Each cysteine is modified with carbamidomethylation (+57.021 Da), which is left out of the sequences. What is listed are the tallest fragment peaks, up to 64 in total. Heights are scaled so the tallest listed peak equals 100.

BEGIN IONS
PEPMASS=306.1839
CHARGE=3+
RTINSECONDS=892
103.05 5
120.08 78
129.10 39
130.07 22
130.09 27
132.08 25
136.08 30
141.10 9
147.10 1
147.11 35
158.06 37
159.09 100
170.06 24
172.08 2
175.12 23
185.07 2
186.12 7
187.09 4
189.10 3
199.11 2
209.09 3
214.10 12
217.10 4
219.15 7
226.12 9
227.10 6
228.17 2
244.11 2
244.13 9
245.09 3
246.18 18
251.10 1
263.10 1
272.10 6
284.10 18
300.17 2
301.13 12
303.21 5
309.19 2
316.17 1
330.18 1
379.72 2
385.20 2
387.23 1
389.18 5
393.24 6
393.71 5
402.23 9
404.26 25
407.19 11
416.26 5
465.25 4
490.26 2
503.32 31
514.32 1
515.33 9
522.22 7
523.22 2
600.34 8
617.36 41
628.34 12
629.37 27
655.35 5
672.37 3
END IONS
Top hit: IWNVTKR
Conf.: 0.99
Not ruled out: none
PTMs: none
Share of listed intensity explained: 31%
Backbone bonds with an ion: 6 of 6
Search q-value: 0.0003
Observed mass: 915.530 Da
Order not shown by the fragments: none
Assigned peaks:
159.09 → W immonium
175.12 → y1
300.17 → b2
303.21 → y2
309.19 → y5^2
387.23 → y3-17
393.71 → y6-17^2
402.23 → y6^2
404.26 → y3
503.32 → y4
600.34 → y5-17
617.36 → y5

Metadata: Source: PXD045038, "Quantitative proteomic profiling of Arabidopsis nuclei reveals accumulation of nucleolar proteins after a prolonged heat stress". Organism of origin: Arabidopsis thaliana. Percoll-gradient nuclei isolation from seedlings; nuclear proteins stacked in SDS-PAGE gel, in-gel trypsin digestion; nanoAcquity nanoLC coupled to Q Exactive Plus, data-dependent acquisition, label-free XIC quantification (Proline). Recorded for this sample: strain: Col-0; material: seedling nuclei; time: 15-day-old seedlings; medium: MS medium with 1% sucrose; extract: nuclear protein extract. Peptides were produced with trypsin as the protease. Mass spectrometer used: Q Exactive Plus.